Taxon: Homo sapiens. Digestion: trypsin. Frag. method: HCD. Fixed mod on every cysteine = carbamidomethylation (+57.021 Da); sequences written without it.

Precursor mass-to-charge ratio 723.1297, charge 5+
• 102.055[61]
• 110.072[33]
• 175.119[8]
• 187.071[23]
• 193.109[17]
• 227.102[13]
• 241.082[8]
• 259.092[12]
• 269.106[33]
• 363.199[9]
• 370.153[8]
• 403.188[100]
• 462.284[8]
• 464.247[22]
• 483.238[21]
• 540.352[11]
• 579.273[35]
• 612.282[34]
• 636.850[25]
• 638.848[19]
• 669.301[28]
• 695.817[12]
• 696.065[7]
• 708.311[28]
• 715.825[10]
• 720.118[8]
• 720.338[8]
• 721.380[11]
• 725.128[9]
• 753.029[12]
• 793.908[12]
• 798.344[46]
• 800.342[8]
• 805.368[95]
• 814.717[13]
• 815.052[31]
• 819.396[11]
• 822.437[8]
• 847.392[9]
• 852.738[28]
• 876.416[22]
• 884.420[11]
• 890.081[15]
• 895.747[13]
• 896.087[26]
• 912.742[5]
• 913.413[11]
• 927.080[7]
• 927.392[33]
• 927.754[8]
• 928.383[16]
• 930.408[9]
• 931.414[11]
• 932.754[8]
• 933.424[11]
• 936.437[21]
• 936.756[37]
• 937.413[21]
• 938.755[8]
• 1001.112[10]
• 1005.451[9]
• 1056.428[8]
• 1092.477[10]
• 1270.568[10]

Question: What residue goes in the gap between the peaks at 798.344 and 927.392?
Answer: Gap 129.048: glutamate (E), residue mass 129.043.

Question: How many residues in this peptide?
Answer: Number of residues: 32.

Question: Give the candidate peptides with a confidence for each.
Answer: HMTLEGEEENGEVHQAREDKSLSEAPEDTSTR [very strong, 99%]

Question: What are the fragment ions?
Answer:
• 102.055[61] Imm-E
• 110.072[33] Imm-H
• 175.119[8] y1
• 187.071[23] internal EG
• 193.109[17] unassigned
• 227.102[13] internal PE
• 241.082[8] internal EE-18
• 259.092[12] internal EE
• 269.106[33] b2
• 363.199[9] y3
• 370.153[8] b3
• 403.188[100] y7^2
• 462.284[8] unassigned
• 464.247[22] y4
• 483.238[21] b4
• 540.352[11] unassigned
• 579.273[35] y5
• 612.282[34] b5
• 636.850[25] unassigned
• 638.848[19] unassigned
• 669.301[28] b6
• 695.817[12] unassigned
• 696.065[7] unassigned
• 708.311[28] y6
• 715.825[10] unassigned
• 720.118[8] unassigned
• 720.338[8] unassigned
• 721.380[11] unassigned
• 725.128[9] unassigned
• 753.029[12] unassigned
• 793.908[12] unassigned
• 798.344[46] b7
• 800.342[8] unassigned
• 805.368[95] y7
• 814.717[13] y22^3
• 815.052[31] y22^3 iso1
• 819.396[11] unassigned
• 822.437[8] unassigned
• 847.392[9] unassigned
• 852.738[28] y23^3
• 876.416[22] y8
• 884.420[11] unassigned
• 890.081[15] unassigned
• 895.747[13] y24^3
• 896.087[26] y24^3 iso1
• 912.742[5] b24^3
• 913.413[11] unassigned
• 927.080[7] unassigned
• 927.392[33] b8
• 927.754[8] unassigned
• 928.383[16] unassigned
• 930.408[9] unassigned
• 931.414[11] unassigned
• 932.754[8] unassigned
• 933.424[11] unassigned
• 936.437[21] unassigned
• 936.756[37] unassigned
• 937.413[21] unassigned
• 938.755[8] y25^3
• 1001.112[10] unassigned
• 1005.451[9] y9
• 1056.428[8] b9
• 1092.477[10] y10
• 1270.568[10] unassigned